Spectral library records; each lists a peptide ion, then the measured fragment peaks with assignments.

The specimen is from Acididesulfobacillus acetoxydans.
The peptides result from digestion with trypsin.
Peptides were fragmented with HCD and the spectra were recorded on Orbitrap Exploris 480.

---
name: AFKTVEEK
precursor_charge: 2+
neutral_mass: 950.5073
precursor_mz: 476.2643
data:
- productMz: 101.108
  y: 23
  label: "imm. K"
- productMz: 102.056
  y: 41
  label: "imm. E"
- productMz: 110.072
  y: 73
- productMz: 120.081
  y: 405
  label: "imm. F"
- productMz: 120.092
  y: 28
- productMz: 129.068
  y: 15
- productMz: 129.103
  y: 999
  label: "y1-H2O"
- productMz: 130.087
  y: 102
  label: "y1-NH3"
- productMz: 147.114
  y: 218
  label: "y1"
- productMz: 167.119
  y: 23
- productMz: 175.121
  y: 68
- productMz: 185.094
  y: 17
- productMz: 191.097
  y: 21
- productMz: 191.119
  y: 620
  label: "a2"
- productMz: 197.130
  y: 36
- productMz: 201.125
  y: 54
  label: "int(TV)"
- productMz: 215.141
  y: 30
- productMz: 216.099
  y: 30
- productMz: 219.114
  y: 98
  label: "b2"
- productMz: 234.146
  y: 85
- productMz: 240.135
  y: 56
- productMz: 241.082
  y: 16
- productMz: 246.404
  y: 17
- productMz: 258.147
  y: 207
  label: "y2-H2O"
- productMz: 276.155
  y: 201
  label: "y2"
- productMz: 277.171
  y: 16
- productMz: 312.158
  y: 25
- productMz: 330.170
  y: 59
  label: "b6-NH3(2+)"
- productMz: 347.210
  y: 20
  label: "b3"
- productMz: 358.697
  y: 148
  label: "y6-NH3(2+)"
- productMz: 363.188
  y: 20
- productMz: 364.179
  y: 21
- productMz: 367.211
  y: 258
  label: "y6(2+)"
- productMz: 387.190
  y: 122
  label: "y3-H2O"
- productMz: 404.236
  y: 27
- productMz: 405.198
  y: 91
  label: "y3"
- productMz: 406.230
  y: 22
- productMz: 412.250
  y: 18
- productMz: 430.247
  y: 24
  label: "b4-H2O"
- productMz: 431.743
  y: 55
  label: "y7-H2O(2+)"
- productMz: 440.254
  y: 27
- productMz: 440.746
  y: 199
  label: "y7(2+)"
- productMz: 446.231
  y: 29
- productMz: 448.262
  y: 42
  label: "b4"
- productMz: 456.759
  y: 18
- productMz: 457.259
  y: 37
- productMz: 458.268
  y: 205
- productMz: 458.747
  y: 40
- productMz: 459.213
  y: 49
  label: "int(TVEE)"
- productMz: 467.259
  y: 114
  label: "parent-H2O(2+)"
- productMz: 470.247
  y: 22
- productMz: 503.256
  y: 29
- productMz: 504.270
  y: 136
  label: "y4"
- productMz: 529.317
  y: 28
  label: "b5-H2O"
- productMz: 532.774
  y: 40
- productMz: 547.325
  y: 29
  label: "b5"
- productMz: 552.281
  y: 20
- productMz: 569.298
  y: 29
- productMz: 575.340
  y: 23
- productMz: 583.302
  y: 37
- productMz: 587.308
  y: 137
  label: "y5-H2O"
- productMz: 588.302
  y: 22
- productMz: 590.295
  y: 51
- productMz: 605.317
  y: 749
  label: "y5"
- productMz: 615.300
  y: 25
- productMz: 658.366
  y: 31
  label: "b6-H2O"
- productMz: 663.369
  y: 22
- productMz: 676.373
  y: 88
  label: "b6"
- productMz: 715.406
  y: 76
  label: "y6-H2O"
- productMz: 716.400
  y: 35
- productMz: 719.408
  y: 23
- productMz: 720.391
  y: 49
- productMz: 733.412
  y: 685
  label: "y6"
- productMz: 735.380
  y: 33
- productMz: 787.412
  y: 23
  label: "b7-H2O"
- productMz: 796.832
  y: 18
- productMz: 805.416
  y: 35
  label: "b7"
- productMz: 880.489
  y: 72
  label: "y7"
- productMz: 881.477
  y: 31
- productMz: 900.474
  y: 17
Est. probability: 0.99

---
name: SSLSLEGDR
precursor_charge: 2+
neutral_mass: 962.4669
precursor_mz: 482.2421
data:
- productMz: 100.637
  y: 14
- productMz: 101.072
  y: 21
- productMz: 101.222
  y: 16
- productMz: 102.056
  y: 81
  label: "imm. E"
- productMz: 104.053
  y: 23
- productMz: 110.072
  y: 45
- productMz: 120.082
  y: 41
- productMz: 129.067
  y: 99
- productMz: 129.103
  y: 242
- productMz: 130.087
  y: 49
- productMz: 136.077
  y: 50
- productMz: 147.077
  y: 172
  label: "a2"
- productMz: 147.114
  y: 69
- productMz: 157.063
  y: 19
  label: "b2-H2O"
- productMz: 173.093
  y: 24
- productMz: 173.130
  y: 119
  label: "int(SL-CO)"
- productMz: 175.072
  y: 140
  label: "b2"
- productMz: 175.120
  y: 157
  label: "y1"
- productMz: 177.978
  y: 15
- productMz: 183.115
  y: 30
  label: "int(SL-H2O)"
- productMz: 185.130
  y: 19
- productMz: 197.129
  y: 143
- productMz: 199.181
  y: 19
- productMz: 201.088
  y: 56
- productMz: 201.124
  y: 133
  label: "int(SL)"
- productMz: 215.140
  y: 308
  label: "int(LE-CO)"
- productMz: 221.131
  y: 29
- productMz: 225.125
  y: 34
  label: "int(LE-H2O)"
- productMz: 242.154
  y: 30
- productMz: 242.186
  y: 38
- productMz: 243.137
  y: 39
  label: "int(LE)"
- productMz: 258.110
  y: 19
- productMz: 262.807
  y: 18
- productMz: 270.146
  y: 195
  label: "b3-H2O"
- productMz: 278.157
  y: 34
- productMz: 288.156
  y: 34
  label: "b3"
- productMz: 295.150
  y: 35
  label: "y5(2+)"
- productMz: 296.165
  y: 20
- productMz: 297.162
  y: 20
- productMz: 314.173
  y: 18
- productMz: 330.145
  y: 16
  label: "y3-NH3"
- productMz: 339.167
  y: 22
- productMz: 347.168
  y: 159
  label: "y3"
- productMz: 357.181
  y: 62
  label: "b4-H2O"
- productMz: 360.714
  y: 63
- productMz: 375.190
  y: 31
  label: "b4"
- productMz: 386.205
  y: 35
  label: "y7-H2O(2+)"
- productMz: 406.249
  y: 58
- productMz: 407.247
  y: 38
- productMz: 425.205
  y: 27
- productMz: 429.725
  y: 31
  label: "y8-H2O(2+)"
- productMz: 437.729
  y: 18
- productMz: 442.269
  y: 23
- productMz: 458.205
  y: 21
  label: "y4-H2O"
- productMz: 472.771
  y: 119
- productMz: 473.755
  y: 25
- productMz: 476.212
  y: 295
  label: "y4"
- productMz: 519.334
  y: 54
- productMz: 520.338
  y: 83
- productMz: 574.314
  y: 45
- productMz: 589.296
  y: 331
  label: "y5"
- productMz: 619.363
  y: 20
- productMz: 648.373
  y: 38
- productMz: 649.379
  y: 62
- productMz: 658.321
  y: 43
  label: "y6-H2O"
- productMz: 664.319
  y: 21
- productMz: 676.178
  y: 20
- productMz: 676.330
  y: 999
  label: "y6"
- productMz: 693.376
  y: 27
- productMz: 719.423
  y: 81
- productMz: 720.420
  y: 245
- productMz: 735.405
  y: 28
- productMz: 736.395
  y: 31
- productMz: 771.400
  y: 37
  label: "y7-H2O"
- productMz: 789.414
  y: 297
  label: "y7"
- productMz: 792.398
  y: 18
- productMz: 843.371
  y: 58
- productMz: 849.456
  y: 22
- productMz: 876.456
  y: 33
  label: "y8"
Est. probability: 0.99